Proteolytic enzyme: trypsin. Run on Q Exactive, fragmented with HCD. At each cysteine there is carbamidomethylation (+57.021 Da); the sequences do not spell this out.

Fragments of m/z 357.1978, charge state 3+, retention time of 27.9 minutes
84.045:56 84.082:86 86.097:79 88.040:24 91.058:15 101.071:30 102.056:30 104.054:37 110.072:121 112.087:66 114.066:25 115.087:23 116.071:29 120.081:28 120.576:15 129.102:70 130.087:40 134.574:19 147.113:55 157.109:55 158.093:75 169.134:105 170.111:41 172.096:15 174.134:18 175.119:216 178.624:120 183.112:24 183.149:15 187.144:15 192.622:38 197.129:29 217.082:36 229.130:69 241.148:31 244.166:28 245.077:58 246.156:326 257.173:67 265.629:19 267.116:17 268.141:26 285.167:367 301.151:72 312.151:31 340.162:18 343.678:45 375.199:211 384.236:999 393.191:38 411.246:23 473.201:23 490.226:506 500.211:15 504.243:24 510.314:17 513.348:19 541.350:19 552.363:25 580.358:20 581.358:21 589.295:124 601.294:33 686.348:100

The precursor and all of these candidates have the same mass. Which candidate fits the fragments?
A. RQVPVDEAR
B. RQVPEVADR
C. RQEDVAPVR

(A)

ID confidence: 99%
Peak assignments: 84.045: immonium E-H2O, 88.040: immonium D, 101.071: immonium Q, 102.056: immonium E, 112.087: immonium R-NH3, 134.574: b2-NH3++, 157.109: y1-H2O, 158.093: y1-NH3, 169.134: int(VP-CO), 175.119: y1, 192.622: b3++, 197.129: int(VP), 217.082: int(DE-CO), 229.130: y2-NH3, 241.148: b4++, 245.077: int(DE), 246.156: y2, 257.173: a2, 268.141: b2-NH3, 285.167: b2, 343.678: y6++, 375.199: y3, 384.236: b3, 473.201: y4-NH3, 490.226: y4, 552.363: a5, 580.358: b5, 589.295: y5, 686.348: y6